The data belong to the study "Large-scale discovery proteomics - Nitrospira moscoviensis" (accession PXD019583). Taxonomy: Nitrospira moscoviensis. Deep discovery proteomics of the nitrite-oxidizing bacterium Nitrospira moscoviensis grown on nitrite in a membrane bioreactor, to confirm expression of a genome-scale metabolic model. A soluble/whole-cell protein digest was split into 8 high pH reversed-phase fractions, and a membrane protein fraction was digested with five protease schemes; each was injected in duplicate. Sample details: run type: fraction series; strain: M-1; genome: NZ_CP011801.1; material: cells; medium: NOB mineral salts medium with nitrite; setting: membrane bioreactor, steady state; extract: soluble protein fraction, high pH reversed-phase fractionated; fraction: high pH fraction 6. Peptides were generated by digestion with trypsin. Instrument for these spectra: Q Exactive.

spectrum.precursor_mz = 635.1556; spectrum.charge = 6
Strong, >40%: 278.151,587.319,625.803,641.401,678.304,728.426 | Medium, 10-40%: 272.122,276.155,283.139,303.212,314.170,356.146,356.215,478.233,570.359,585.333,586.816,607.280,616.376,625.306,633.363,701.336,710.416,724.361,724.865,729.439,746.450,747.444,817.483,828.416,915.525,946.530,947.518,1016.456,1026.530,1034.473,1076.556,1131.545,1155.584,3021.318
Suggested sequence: LSKPC[Carbamidomethyl]QNKTEISQVGTISANNDKTIGDLIAEAMEK via the M+2 peak
ID confidence: tentative, 45%
Alternatives: LSKPC[Carbamidomethyl]QNKTEISQVGTISANN[Deamidated]DKTIGDLIAEAMEK via the M+1 peak (doubtful, 5%); LSKPC[Carbamidomethyl]QNKTEISQVGTISAN[Deamidated]NDKTIGDLIAEAMEK via the M+1 peak (doubtful, 5%)
A deamidated peptide is hard to tell from a heavier isotope of the unmodified one.
Measured neutral mass: 3804.890 Da (M+2 peak)
Annotated peaks (best match):
276.155 → y2
478.233 → y4
607.280 → y5
678.304 → y6
828.416 → b7